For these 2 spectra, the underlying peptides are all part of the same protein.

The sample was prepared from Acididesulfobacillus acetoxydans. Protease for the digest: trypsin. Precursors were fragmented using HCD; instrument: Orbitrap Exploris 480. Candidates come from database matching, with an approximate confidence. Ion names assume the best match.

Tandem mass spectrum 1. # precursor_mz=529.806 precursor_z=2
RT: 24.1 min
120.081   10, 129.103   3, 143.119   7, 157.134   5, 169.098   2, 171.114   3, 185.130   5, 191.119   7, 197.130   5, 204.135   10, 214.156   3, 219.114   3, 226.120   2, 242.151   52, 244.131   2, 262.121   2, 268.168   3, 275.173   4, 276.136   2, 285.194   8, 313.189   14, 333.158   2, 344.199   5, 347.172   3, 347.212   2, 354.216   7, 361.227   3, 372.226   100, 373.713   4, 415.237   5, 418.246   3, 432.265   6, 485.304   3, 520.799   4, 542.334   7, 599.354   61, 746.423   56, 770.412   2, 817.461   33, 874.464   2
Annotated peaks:
120.081 immonium F
129.103 y1-H2O
143.119 int GL-CO
157.134 int LA-CO
169.098 int PA
171.114 int GL
185.130 int LA
191.119 int AF-CO
204.135 y2
214.156 a3
219.114 int AF
226.120 int PAG
242.151 b3
262.121 int FGG
268.168 int GIP
275.173 y3
276.136 int AFG
285.194 a4
313.189 b4
333.158 int AFGG
354.216 y4-H2O
372.226 y4
373.713 y8 2+
520.799 p-H2O 2+
542.334 y6
599.354 y7
746.423 y8
817.461 y9
Putative IDs: {"AGLAFGGIPAGK": "confident"}

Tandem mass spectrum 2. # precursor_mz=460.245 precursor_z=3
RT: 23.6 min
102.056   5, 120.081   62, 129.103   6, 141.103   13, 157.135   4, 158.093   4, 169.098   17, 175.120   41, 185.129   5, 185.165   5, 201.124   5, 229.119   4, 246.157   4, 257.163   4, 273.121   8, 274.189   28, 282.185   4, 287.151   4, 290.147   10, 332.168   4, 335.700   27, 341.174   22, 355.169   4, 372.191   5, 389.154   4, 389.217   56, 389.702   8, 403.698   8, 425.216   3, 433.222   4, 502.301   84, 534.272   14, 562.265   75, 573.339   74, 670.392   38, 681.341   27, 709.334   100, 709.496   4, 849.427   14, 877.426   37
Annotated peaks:
102.056 immonium E
120.081 immonium F
141.103 int PA-CO
157.135 int AI-CO
158.093 y1-NH3
169.098 int PA
175.120 y1
185.129 int AI
273.121 y2-NH3
282.185 int PAI
287.151 b2-NH3
290.147 y2
335.700 y6 2+
355.169 b5 2+
372.191 y3-NH3
389.217 y3
403.698 b6 2+
433.222 b3
502.301 y4
534.272 a4
562.265 b4
573.339 y5
670.392 y6
681.341 a5
709.334 b5
849.427 a7
877.426 b7
Putative IDs: {"FREEFPAIVDR": "confident"}

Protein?
CO-methylating acetyl-CoA synthase (DEACI_1304, A0A8S0WGF2).

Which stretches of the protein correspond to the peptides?
AGLAFGGIPAGK (222-233), FREEFPAIVDR (449-459).

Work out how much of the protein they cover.
23 of the 726 residues, or 3%.